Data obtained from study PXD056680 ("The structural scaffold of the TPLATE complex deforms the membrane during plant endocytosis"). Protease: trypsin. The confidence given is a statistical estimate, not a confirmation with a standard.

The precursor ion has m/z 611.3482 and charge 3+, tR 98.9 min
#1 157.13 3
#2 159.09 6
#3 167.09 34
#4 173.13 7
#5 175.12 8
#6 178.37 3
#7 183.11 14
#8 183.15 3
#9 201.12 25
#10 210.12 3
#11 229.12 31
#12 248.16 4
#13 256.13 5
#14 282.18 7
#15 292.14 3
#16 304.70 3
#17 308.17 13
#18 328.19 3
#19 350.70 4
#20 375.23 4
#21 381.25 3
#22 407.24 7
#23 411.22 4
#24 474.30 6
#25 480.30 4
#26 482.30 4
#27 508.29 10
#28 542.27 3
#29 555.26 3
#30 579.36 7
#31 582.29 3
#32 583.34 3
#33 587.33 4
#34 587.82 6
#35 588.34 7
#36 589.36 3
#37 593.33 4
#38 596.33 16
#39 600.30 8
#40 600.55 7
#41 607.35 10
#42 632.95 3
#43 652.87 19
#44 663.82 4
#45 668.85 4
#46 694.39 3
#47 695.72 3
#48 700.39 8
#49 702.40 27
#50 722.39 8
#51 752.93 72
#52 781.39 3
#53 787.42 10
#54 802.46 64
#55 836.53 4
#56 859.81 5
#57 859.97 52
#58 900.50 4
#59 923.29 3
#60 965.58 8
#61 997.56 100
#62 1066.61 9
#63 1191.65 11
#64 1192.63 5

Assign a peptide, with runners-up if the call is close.
1. LDVTVLH(+57.02)PLSPEVISR | high, 90%

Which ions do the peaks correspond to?
175.12	y1
375.23	y3
474.30	y4
700.39	y6
350.70	y6^2
787.42	y7
900.50	y8
997.56	y9
1191.65	y10
596.33	y10^2
652.87	y11^2
702.40	y12^2
752.93	y13^2
802.46	y14^2
859.97	y15^2
229.12	b2
328.19	b3
587.33	y10-18^2
587.82	y10-17^2
411.22	b4-18
201.12	a2
292.14	int. H(+57.02)P
308.17	int. LH(+57.02)
407.24	int. VLH(+57.02)

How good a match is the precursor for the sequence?
Using the theoretical m/z of 611.3474, one obtains an error of +1.3 ppm.

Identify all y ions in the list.
y1, y3, y4, y6, y7, y8, y9, y10, y11, y12, y13, y14 and y15.

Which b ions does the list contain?
b2 and b3.

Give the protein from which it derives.
protein-synthesizing GTPase (At1g04170, A0A384KBB6), residues 15 to 30; it is shared, with other genes numbering 1.